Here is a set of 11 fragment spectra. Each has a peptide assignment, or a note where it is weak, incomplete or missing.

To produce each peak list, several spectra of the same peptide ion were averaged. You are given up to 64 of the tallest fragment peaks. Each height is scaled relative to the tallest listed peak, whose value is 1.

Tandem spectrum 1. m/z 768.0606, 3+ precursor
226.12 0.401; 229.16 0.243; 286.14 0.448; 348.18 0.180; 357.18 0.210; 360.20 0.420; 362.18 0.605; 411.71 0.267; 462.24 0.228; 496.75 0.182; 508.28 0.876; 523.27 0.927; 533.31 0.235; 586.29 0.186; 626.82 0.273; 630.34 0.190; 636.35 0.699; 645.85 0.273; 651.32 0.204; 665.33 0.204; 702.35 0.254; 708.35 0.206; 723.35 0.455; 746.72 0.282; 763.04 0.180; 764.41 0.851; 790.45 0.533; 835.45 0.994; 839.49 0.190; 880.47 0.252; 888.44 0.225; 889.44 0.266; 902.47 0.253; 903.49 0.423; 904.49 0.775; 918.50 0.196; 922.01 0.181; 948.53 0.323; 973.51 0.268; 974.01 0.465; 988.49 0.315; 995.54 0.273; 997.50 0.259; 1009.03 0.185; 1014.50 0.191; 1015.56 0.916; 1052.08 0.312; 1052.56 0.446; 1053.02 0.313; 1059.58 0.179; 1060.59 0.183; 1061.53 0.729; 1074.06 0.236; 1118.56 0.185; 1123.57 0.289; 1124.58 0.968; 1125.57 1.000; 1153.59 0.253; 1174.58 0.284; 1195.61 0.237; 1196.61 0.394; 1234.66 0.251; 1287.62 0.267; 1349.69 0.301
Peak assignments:
y5	533.31
y8	790.45
y9	918.50
y10	1015.56
y10++	508.28
y17++	880.47
y18++	973.51
y19++	1009.03
b3	286.14
b4	357.18
b9	988.49
b12	1287.62
y18++ 13C	974.01
Likeliest peptide: ADVAWDTTKEGLPQGSITLSGR
Match confidence: highly likely
Formula: C99H160N28O35
Calculated mass: 2301.1601 Da
Matched intensity: 22%
Bond coverage: 8 of 21
Taxon: Escherichia coli
Stretches of unproven order: A1-V3, D6-K9, E10-L12, G15-I17, T18-R22

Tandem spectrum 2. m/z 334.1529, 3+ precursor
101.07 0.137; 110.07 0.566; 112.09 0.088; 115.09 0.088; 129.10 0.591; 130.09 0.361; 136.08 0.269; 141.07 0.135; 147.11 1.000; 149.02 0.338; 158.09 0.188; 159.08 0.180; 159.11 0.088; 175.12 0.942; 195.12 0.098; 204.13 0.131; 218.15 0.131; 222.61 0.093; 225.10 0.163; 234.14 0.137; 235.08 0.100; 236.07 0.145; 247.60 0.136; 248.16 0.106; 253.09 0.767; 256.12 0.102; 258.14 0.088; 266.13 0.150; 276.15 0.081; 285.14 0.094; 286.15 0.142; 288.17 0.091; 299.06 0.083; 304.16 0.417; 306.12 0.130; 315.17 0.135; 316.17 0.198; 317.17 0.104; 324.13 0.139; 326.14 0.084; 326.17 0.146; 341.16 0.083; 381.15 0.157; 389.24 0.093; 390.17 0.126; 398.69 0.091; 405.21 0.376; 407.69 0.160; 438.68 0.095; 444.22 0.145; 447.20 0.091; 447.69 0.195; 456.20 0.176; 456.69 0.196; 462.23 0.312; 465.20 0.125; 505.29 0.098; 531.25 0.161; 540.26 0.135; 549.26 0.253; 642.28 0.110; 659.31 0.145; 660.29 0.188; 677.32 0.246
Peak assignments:
y1	175.12
y2	304.16
y3	405.21
y4	462.23
y5	549.26
y6	677.32
y7++	407.69
y8++	465.20
b3	324.13
y1-NH3	158.09
y2-H2O	286.15
y4-H2O	444.22
y4-H2O++	222.61
y5-H2O	531.25
y5-H2O++	266.13
y6-H2O	659.31
y6-NH3	660.29
y7-H2O++	398.69
y8-H2O++	456.20
y8-NH3++	456.69
b3-H2O	306.12
a2	159.08
internal DH-CO	225.10
internal DH	253.09
internal DHQ	381.15
Imm-Q	101.07
Imm-H	110.07
Imm-R-NH3	112.09
Likeliest peptide: ADHQSGTER
Match confidence: almost certain
Formula: C38H61N15O17
Calculated mass: 999.4370 Da
Matched intensity: 53%
Bond coverage: 8 of 8
Taxon: Escherichia coli
Stretches of unproven order: none

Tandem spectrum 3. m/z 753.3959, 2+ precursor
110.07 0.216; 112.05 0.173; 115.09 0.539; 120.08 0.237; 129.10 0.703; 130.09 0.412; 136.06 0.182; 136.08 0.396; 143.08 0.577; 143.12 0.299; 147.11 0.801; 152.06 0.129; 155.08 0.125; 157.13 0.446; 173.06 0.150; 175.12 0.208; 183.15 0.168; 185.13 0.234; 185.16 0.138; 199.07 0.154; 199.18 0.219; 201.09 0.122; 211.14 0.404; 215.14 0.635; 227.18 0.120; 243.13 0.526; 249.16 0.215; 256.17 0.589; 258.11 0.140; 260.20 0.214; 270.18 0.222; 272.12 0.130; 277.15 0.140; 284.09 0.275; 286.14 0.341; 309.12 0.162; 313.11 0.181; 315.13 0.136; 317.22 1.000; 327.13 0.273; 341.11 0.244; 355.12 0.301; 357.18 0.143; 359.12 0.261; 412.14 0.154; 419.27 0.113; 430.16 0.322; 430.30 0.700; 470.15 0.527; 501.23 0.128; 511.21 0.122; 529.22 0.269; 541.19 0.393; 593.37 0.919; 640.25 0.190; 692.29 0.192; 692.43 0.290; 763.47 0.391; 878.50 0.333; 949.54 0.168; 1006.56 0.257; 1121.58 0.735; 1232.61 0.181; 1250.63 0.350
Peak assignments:
y1	147.11
y2	260.20
y3	317.22
y4	430.30
y5	593.37
y6	692.43
y7	763.47
y8	878.50
y9	949.54
y10	1006.56
y11	1121.58
y12	1250.63
b2	143.08
b3	256.17
y1-H2O	129.10
y1-NH3	130.09
y12-H2O	1232.61
a2	115.09
internal AI-CO	157.13
internal N[+0.9840]G	173.06
internal AI	185.13
internal IE-CO	215.14
internal IE	243.13
internal YI-CO	249.16
internal ADA	258.11
internal YI	277.15
internal DAV	286.14
internal GADA	315.13
internal ADAV	357.18
internal N[+0.9840]GAD	359.12
Imm-Y	136.08
Likeliest peptide: AAIEN[+0.9840]GADAVYIGLK
Match confidence: almost certain
Formula: C67H108N16O23
Calculated mass: 1504.7773 Da
Matched intensity: 65%
Bond coverage: 13 of 14
Taxon: Escherichia coli
Stretches of unproven order: none

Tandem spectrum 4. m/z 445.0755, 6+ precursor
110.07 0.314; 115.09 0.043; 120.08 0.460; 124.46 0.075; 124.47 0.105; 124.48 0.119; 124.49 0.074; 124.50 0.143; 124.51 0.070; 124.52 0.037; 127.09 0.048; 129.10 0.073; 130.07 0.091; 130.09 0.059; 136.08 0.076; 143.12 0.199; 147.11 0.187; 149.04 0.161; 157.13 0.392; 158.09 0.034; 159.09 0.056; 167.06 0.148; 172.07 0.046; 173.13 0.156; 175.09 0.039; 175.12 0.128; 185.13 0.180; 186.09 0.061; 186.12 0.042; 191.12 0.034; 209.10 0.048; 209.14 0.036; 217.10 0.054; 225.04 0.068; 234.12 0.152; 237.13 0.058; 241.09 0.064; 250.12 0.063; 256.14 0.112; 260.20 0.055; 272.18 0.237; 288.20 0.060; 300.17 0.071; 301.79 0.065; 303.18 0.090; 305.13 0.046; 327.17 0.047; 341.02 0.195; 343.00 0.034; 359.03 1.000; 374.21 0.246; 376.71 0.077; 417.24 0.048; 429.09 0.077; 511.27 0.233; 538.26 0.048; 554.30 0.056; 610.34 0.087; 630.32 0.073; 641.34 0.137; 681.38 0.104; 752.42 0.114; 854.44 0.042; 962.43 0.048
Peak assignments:
y1	175.12
y3	303.18
y4	374.21
y5	511.27
y5++	256.14
y6	610.34
y7	681.38
y8	752.42
y8++	376.71
b2	185.13
b12++	630.32
y1-NH3	158.09
a2	157.13
Imm-H	110.07
Likeliest peptide: AIISVHTHDDLGLAVGNSLAAVHAGAR
Match confidence: highly likely
Formula: C115H189N37O36
Calculated mass: 2664.4096 Da
Matched intensity: 29%
Bond coverage: 9 of 26
Taxon: Escherichia coli
Stretches of unproven order: A1-I2, I3-G12, L13-L19, G25-A26

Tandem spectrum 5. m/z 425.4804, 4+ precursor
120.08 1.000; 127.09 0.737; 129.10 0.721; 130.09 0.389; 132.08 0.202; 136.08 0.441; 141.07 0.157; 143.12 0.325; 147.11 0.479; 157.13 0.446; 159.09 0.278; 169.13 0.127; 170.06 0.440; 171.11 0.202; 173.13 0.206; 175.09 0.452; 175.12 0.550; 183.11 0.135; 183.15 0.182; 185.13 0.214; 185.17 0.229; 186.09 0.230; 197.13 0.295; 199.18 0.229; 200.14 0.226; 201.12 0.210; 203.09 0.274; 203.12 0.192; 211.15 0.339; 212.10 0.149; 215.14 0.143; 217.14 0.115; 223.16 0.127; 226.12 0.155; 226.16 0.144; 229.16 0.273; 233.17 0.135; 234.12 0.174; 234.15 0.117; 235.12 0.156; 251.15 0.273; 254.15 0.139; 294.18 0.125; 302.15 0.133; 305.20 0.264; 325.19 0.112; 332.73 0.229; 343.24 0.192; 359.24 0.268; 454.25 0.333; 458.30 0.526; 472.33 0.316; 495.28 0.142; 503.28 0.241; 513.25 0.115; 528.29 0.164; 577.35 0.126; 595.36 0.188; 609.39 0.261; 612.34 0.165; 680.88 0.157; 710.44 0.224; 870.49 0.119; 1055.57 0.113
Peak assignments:
y1	147.11
y4	458.30
y5	595.36
y7	870.49
y9	1055.57
y9++	528.29
b2	203.09
b3	302.15
y1-H2O	129.10
y1-NH3	130.09
y3-H2O	343.24
y5-H2O	577.35
b6-H2O	513.25
a2	175.09
Imm-F	120.08
Likeliest peptide: AMVAGTLANFQHPTLK
Match confidence: highly likely
Formula: C76H123N21O21S
Calculated mass: 1697.8923 Da
Matched intensity: 30%
Bond coverage: 7 of 15
Taxon: Escherichia coli
Stretches of unproven order: A1-M2, A4-L7, A8-N9, F10-Q11, P13-L15

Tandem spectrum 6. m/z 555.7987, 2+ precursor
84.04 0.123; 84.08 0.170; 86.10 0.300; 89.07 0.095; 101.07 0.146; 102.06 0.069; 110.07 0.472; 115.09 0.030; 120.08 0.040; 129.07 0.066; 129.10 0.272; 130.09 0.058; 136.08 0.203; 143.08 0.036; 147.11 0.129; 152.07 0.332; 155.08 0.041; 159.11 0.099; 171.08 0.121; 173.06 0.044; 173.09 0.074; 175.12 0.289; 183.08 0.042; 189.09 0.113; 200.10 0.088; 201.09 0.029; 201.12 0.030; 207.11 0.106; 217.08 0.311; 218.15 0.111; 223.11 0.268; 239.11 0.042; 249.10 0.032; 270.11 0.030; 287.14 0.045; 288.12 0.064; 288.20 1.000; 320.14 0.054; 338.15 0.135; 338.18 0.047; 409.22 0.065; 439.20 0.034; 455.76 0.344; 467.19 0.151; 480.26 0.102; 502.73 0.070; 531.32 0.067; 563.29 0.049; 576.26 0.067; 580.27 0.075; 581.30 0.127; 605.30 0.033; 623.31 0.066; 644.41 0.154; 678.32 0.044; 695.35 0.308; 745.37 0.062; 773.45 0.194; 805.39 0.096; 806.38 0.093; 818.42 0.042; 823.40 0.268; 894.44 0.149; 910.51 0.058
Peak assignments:
y1	175.12
y2	288.20
y4	531.32
y5	644.41
y6	773.45
y7	910.51
y7++	455.76
b2	201.09
b3	338.15
b4	467.19
b5	580.27
b7	823.40
b2-H2O	183.08
b3-H2O	320.14
b7-H2O	805.39
b7-NH3	806.38
a2	173.09
a4	439.20
Imm-E-H2O	84.04
Imm-K-NH3	84.08
Imm-L/I	86.10
Imm-E	102.06
Imm-H	110.07
Likeliest peptide: AEHEIKDIR
Match confidence: almost certain
Formula: C47H79N15O16
Calculated mass: 1109.5829 Da
Matched intensity: 51%
Bond coverage: 6 of 8
Taxon: Escherichia coli
Stretches of unproven order: A1-E2, K6-D7

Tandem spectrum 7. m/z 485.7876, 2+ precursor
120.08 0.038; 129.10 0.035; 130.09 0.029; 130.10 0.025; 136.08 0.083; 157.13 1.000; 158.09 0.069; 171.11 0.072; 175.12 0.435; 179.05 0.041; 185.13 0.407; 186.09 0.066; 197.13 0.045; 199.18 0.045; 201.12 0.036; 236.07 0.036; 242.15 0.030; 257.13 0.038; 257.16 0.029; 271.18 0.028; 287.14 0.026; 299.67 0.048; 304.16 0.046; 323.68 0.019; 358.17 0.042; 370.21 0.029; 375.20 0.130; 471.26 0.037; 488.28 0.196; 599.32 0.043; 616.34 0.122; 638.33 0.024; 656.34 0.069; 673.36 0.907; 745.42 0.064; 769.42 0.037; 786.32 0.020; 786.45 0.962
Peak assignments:
y1	175.12
y2	304.16
y3	375.20
y4	488.28
y5	616.34
y6	673.36
y7	786.45
b2	185.13
y1-NH3	158.09
y2-NH3	287.14
y3-NH3	358.17
y4-NH3	471.26
y5-NH3	599.32
y5-H2O++	299.67
y6-NH3	656.34
y7-NH3	769.42
a2	157.13
internal LG	171.11
internal GQ	186.09
internal QL	242.15
internal GQLA	370.21
Likeliest peptide: AILGQLAER
Match confidence: almost certain
Formula: C42H75N13O13
Calculated mass: 969.5607 Da
Matched intensity: 88%
Bond coverage: 7 of 8
Taxon: Escherichia coli
Stretches of unproven order: A1-I2

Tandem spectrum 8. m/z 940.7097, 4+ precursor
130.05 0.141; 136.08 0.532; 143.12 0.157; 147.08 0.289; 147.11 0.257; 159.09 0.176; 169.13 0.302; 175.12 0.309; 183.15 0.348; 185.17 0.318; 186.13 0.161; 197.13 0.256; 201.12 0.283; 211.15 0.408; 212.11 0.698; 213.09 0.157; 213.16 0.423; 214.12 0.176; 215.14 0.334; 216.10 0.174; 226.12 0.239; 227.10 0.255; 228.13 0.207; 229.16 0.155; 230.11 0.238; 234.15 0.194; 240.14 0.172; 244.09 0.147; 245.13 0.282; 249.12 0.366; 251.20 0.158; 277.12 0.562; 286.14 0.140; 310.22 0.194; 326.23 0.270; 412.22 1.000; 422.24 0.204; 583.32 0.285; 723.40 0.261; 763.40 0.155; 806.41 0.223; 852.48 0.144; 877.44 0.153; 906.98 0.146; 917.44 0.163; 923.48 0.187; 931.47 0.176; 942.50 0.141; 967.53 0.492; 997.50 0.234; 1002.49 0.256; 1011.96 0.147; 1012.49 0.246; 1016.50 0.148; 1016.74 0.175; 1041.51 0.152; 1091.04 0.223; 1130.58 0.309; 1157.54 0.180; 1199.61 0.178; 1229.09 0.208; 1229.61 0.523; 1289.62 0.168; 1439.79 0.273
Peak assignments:
y1	147.08
y4	412.22
b9	997.50
b11	1199.61
y1-NH3	130.05
Imm-W	159.09
Likeliest peptide: ALQAAWDQIMAPSTAAAATSVATDDVHPEVTDIPPAQ
Match confidence: about even

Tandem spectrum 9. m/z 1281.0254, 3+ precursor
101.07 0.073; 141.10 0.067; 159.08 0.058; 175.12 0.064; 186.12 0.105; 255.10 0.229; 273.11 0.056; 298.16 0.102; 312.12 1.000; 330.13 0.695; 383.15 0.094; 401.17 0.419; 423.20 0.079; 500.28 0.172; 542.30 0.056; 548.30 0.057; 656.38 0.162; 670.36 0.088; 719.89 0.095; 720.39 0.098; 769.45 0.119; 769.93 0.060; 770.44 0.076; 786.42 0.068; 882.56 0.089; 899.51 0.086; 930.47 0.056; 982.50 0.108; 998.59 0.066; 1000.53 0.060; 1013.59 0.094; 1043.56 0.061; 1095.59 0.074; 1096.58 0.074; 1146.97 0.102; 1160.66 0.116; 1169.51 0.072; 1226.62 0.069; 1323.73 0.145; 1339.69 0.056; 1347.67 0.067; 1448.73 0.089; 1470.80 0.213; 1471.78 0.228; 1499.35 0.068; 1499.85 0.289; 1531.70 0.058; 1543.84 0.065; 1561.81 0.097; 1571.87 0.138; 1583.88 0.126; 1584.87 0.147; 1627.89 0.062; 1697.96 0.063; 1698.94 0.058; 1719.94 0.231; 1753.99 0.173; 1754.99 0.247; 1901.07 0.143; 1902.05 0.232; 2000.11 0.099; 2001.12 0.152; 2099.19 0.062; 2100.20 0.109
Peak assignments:
y4	500.28
y5	656.38
y7	882.56
y8	1013.59
y9	1160.66
y10	1323.73
y11	1470.80
y12	1583.88
y14	1753.99
y15	1901.07
y16	2000.11
y17	2099.19
b32++	1719.94
Imm-Q	101.07
y11 13C	1471.78
y12 13C	1584.87
y14 13C	1754.99
y15 13C	1902.05
y16 13C	2001.12
y17 13C	2100.20
Likeliest peptide: AATGAPAQGSPM[+15.9949]SLILM[+15.9949]LVVFGLIFYFMILRPQQK
Match confidence: highly likely
Formula: C179H286N42O45S3
Calculated mass: 3840.0544 Da
Matched intensity: 35%
Bond coverage: 13 of 34
Taxon: Escherichia coli
Stretches of unproven order: A1-L18, G22-L23, Q33-K35

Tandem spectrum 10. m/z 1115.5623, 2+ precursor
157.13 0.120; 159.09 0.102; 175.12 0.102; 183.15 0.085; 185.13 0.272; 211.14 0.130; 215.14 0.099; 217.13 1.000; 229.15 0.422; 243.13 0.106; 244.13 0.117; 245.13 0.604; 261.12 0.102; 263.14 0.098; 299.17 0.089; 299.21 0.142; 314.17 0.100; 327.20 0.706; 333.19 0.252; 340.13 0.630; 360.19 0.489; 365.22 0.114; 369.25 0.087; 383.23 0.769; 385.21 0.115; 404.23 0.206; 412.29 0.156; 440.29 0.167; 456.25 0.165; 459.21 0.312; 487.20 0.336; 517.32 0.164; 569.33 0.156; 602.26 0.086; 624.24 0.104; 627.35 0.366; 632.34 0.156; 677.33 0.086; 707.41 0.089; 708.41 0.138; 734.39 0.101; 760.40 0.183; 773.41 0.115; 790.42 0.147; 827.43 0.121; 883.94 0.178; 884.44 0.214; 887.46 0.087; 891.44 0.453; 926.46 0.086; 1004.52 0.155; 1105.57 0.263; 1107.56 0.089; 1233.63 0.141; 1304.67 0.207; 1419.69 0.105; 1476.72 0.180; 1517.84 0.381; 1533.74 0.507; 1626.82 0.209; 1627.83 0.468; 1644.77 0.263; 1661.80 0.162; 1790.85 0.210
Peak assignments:
y2	333.19
y3	404.23
y4	517.32
y5	632.34
y6	760.40
y7	891.44
y8	1004.52
y9	1105.57
y10	1233.63
y11	1304.67
y12	1419.69
y13	1476.72
y14	1533.74
y15	1661.80
y16	1790.85
b2	185.13
b4	327.20
b5	440.29
b6	569.33
b10	926.46
y15-NH3	1644.77
a2	157.13
a4	299.21
a5	412.29
internal ALE	314.17
internal LAAL	369.25
internal AALE	385.21
Imm-W	159.09
Likeliest peptide: ALAALEQGGDAQTIMQDLAWK
Match confidence: almost certain
Formula: C97H156N26O32S
Calculated mass: 2229.1100 Da
Matched intensity: 40%
Bond coverage: 17 of 20
Stretches of unproven order: A1-L2, W20-K21

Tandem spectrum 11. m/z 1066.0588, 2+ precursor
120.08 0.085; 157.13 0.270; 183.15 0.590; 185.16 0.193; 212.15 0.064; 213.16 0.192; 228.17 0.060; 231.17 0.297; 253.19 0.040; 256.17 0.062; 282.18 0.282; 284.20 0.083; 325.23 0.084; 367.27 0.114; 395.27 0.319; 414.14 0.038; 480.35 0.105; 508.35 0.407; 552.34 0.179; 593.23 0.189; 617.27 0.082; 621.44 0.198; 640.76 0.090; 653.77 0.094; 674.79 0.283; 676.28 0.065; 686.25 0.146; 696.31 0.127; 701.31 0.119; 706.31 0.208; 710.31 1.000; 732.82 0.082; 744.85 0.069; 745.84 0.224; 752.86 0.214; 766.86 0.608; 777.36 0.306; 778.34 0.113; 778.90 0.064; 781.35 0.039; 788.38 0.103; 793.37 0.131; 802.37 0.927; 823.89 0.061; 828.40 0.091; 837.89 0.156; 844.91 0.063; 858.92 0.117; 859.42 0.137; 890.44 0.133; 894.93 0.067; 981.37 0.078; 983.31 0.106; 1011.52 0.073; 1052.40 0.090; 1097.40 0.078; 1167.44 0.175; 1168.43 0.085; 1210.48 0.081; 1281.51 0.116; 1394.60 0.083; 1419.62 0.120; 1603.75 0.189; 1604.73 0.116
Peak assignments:
y2	231.17
b3	282.18
b4	395.27
b5	508.35
b6	621.44
b9	1011.52
b14++	766.86
b15	1603.75
b15++	802.37
b16++	858.92
y2-H2O	213.16
b15-H2O++	793.37
a2	157.13
a4	367.27
a5	480.35
internal AIA	256.17
internal AIV	284.20
internal PILLD	552.34
internal PGHDDA	593.23
b16++ 13C	859.42
b15 13C	1604.73
Likeliest peptide: ALPILLDC[+57.0215]DPGHDDAIAIVL
Match confidence: highly likely
Formula: C95H155N23O30S
Calculated mass: 2130.1031 Da
Matched intensity: 45%
Bond coverage: 9 of 19
Taxon: Escherichia coli
Stretches of unproven order: A1-P3, D7-D9, P10-D14, A17-I18, V19-L20

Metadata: Sampled organism(s): Escherichia coli. These are HCD spectra.